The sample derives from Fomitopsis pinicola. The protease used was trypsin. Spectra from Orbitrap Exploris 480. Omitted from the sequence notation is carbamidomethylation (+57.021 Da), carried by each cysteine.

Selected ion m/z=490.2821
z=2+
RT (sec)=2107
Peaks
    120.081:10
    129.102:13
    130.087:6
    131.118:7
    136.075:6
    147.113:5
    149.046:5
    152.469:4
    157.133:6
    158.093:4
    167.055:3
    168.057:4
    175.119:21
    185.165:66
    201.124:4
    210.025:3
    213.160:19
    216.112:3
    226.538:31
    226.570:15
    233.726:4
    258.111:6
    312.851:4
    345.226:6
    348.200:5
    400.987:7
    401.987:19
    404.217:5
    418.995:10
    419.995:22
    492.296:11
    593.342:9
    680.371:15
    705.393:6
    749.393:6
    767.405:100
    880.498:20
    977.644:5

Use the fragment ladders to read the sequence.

The neutral mass is 978.550 Da for the 2+ precursor at m/z 490.2821.

From the C-terminus, the y series, with water plus one proton (19.018) as its origin:
y1 175.119: +156.101 = R
y3 345.226: +170.107 = a gap that could be A + V, or G + L/I
y4 492.296: +147.070 = F
y5 593.342: +101.046 = T
y6 680.371: +87.029 = S
y7 767.405: +87.034 = S
y8 880.498: +113.093 = L/I
Taking the last y ion from MH+ leaves 99.06 = V

The steps fix VLSSTF<gap 170.107>R, where a mass stands for residues that they leave open. Each L may be isoleucine.

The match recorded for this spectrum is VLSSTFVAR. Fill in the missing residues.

Gap 170.107 -> VA (170.106)
Peptide mass: 978.550 Da (calculated).

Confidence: 0.99
Annotation:
y1	175.12
y3	345.23
y4	492.30
y5	593.34
y6	680.37
y7	767.41
y8	880.50
b2	213.16
y1-NH3	158.09
y7-H2O	749.39
a2	185.17
internal-LS	201.12
imm(F)	120.08